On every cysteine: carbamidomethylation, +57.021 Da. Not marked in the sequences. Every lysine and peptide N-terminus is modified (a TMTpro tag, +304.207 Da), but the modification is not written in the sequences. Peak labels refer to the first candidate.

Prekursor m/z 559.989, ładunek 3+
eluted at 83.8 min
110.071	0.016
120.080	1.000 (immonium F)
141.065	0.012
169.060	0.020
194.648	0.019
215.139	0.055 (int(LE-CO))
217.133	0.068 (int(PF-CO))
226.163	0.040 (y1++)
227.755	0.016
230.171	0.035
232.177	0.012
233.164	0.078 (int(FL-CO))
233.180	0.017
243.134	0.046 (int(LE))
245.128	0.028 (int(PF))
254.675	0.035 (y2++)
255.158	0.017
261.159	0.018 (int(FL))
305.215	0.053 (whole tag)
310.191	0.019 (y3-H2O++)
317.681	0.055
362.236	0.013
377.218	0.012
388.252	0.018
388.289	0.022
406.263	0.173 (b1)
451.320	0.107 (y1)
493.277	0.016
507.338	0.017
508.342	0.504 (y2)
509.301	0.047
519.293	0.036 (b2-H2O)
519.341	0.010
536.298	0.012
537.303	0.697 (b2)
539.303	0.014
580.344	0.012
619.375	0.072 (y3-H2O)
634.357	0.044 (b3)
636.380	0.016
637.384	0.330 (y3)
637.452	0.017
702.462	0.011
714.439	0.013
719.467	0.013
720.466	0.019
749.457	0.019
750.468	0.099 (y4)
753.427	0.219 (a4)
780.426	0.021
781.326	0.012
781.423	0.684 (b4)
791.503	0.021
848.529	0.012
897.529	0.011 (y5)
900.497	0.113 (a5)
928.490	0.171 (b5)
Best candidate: TMPFFLEGK - 99%
Backbone bonds with an ion: 8 of 8
Protein match: Tudor domain-containing protein 7 (TDRD7, Q8NHU6)
Neutral mass: 1676.945 Da

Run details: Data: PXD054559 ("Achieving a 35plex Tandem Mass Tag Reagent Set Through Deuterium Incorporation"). Sample: Homo sapiens. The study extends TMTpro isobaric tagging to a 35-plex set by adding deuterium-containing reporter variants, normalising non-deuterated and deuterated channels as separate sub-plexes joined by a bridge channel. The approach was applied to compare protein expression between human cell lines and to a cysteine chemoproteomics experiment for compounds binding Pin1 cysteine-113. Recorded for this sample: material: cells. Cleaved with trypsin. Fragment ions were generated by HCD.